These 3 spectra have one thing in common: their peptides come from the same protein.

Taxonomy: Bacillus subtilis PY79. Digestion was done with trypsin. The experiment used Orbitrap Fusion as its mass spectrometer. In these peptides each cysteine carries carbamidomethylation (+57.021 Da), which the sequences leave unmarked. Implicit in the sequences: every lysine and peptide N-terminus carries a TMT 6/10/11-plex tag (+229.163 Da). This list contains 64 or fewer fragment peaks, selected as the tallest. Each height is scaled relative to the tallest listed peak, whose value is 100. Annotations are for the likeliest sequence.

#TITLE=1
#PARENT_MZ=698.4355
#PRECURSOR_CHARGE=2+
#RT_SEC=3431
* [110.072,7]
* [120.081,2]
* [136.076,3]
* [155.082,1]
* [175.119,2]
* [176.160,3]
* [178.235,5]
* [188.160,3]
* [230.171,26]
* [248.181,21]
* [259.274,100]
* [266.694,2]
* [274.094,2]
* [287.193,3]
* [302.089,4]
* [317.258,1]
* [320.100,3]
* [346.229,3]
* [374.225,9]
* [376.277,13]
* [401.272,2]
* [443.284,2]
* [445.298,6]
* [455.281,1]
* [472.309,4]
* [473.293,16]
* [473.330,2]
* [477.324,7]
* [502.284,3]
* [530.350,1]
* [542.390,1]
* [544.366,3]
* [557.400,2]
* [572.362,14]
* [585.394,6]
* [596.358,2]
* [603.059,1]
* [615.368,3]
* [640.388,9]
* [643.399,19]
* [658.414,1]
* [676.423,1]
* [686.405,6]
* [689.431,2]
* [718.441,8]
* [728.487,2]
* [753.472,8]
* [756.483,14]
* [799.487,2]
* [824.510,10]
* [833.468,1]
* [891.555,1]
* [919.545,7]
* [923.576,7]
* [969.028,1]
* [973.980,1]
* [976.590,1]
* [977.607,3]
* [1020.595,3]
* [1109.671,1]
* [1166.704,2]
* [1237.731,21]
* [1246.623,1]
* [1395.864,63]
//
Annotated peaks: 376.277 -> y1 +K; 477.324 -> y2 +T; 640.388 -> y3 +Y; 753.472 -> y4 +L; 824.510 -> y5 +A; 923.576 -> y6 +V; 1109.671 -> y8 +SV; 287.193 -> b1 +G; 374.225 -> b2 +S; 473.293 -> b3 +V; 572.362 -> b4 +V; 643.399 -> b5 +A; 756.483 -> b6 +L; 919.545 -> b7 +Y; 1020.595 -> b8 +T; 455.281 -> b3-H2O; 346.229 -> a2; 445.298 -> a3; 544.366 -> a4; 728.487 -> a6; 891.555 -> a7; 689.431 -> p-H2O 2+; 1395.864 -> p; 136.076 -> Imm-Y; 230.171 -> whole tag
Peptide call: GSVVALYTK - 0.99

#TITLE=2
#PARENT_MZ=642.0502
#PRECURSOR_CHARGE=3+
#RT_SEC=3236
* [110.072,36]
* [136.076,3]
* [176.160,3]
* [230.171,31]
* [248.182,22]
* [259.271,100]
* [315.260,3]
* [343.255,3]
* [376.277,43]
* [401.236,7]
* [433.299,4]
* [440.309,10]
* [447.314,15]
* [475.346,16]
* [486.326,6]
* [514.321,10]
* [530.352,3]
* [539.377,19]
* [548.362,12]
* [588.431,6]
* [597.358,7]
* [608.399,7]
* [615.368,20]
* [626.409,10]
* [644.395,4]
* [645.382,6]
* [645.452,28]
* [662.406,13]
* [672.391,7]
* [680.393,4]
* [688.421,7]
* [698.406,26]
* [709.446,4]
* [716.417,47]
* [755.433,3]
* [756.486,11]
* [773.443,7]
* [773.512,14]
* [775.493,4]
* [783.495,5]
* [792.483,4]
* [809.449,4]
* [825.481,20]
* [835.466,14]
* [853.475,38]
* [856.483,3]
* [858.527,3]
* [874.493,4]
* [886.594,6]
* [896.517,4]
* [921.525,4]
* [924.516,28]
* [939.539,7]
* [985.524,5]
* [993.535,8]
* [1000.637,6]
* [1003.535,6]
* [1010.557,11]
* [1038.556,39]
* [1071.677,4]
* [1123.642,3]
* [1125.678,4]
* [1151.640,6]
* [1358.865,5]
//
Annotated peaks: 376.277 -> y1 +K; 475.346 -> y2 +V; 588.431 -> y3 +L; 645.452 -> y4 +G; 773.512 -> y5 +Q; 886.594 -> y6 +I; 1000.637 -> y7 +N; 1071.677 -> y8 +A; 401.236 -> b2 +GN; 514.321 -> b3 +I; 615.368 -> b4 +T; 716.417 -> b5 +T; 853.475 -> b6 +H; 924.516 -> b7 +A; 1038.556 -> b8 +N; 1151.640 -> b9 +I; 756.486 -> y5-NH3; 597.358 -> b4-H2O; 698.406 -> b5-H2O; 835.466 -> b6-H2O; 486.326 -> a3; 688.421 -> a5; 825.481 -> a6; 896.517 -> a7; 1010.557 -> a8; 1123.642 -> a9; 110.072 -> Imm-H; 230.171 -> whole tag
Peptide call: GNITTHANIQGLVK - 0.99
Probable co-eluting peptide: PLVSM(ox)TEM(ox)LNTAK/3 at m/z 642.35, with 440.309 -> b2; 447.314 -> y2; 539.377 -> b3; 548.362 -> y3; 626.409 -> b4; 662.406 -> y4; 773.443 -> b5; 775.493 -> y5; 874.493 -> b6; 1003.535 -> b7

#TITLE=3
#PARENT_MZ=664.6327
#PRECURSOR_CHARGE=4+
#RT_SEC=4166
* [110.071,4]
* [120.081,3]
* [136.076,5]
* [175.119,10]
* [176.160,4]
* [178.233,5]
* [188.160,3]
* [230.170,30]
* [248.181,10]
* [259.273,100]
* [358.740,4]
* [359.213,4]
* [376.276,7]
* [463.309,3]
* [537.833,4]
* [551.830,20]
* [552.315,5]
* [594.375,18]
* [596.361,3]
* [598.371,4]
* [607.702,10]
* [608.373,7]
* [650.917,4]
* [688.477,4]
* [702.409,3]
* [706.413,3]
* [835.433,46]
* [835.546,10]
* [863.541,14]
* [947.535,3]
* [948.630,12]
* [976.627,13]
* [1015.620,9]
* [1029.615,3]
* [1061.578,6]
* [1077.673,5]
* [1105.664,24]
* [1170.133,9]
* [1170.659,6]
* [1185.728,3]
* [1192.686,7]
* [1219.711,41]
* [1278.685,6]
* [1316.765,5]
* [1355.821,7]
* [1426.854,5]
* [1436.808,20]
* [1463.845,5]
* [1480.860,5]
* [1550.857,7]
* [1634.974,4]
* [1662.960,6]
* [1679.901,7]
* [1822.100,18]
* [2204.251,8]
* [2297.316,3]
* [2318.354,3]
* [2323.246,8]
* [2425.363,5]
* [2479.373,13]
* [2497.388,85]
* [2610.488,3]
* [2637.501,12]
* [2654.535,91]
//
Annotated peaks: 175.119 -> y1 +R; 552.315 -> y4 +TLY; 835.433 -> y7 +PGE; 1192.686 -> y8 +K; 1436.808 -> y10 +PF; 1550.857 -> y11 +N; 1679.901 -> y12 +E; 2297.316 -> y15 +KFI; 359.213 -> b1 +E; 358.740 -> b2 2+ +K; 863.541 -> b3 +F; 976.627 -> b4 +I; 1105.664 -> b5 +E; 1219.711 -> b6 +N; 1316.765 -> b7 +P; 1463.845 -> b8 +F; 607.702 -> b9 3+ +K; 2318.354 -> b14; 688.477 -> a2; 835.546 -> a3; 948.630 -> a4; 1077.673 -> a5; 120.081 -> Imm-F; 136.076 -> Imm-Y; 230.170 -> whole tag
Peptide call: EKFIENPFKPGETLYR - 0.99

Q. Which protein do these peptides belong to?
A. Surfactin synthase subunit 3 (srfAC, Q08787).

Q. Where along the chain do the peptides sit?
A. GSVVALYTK (514-522), GNITTHANIQGLVK (624-637), EKFIENPFKPGETLYR (826-841).

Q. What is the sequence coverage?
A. Out of 1275 residues, 39; that is 3%.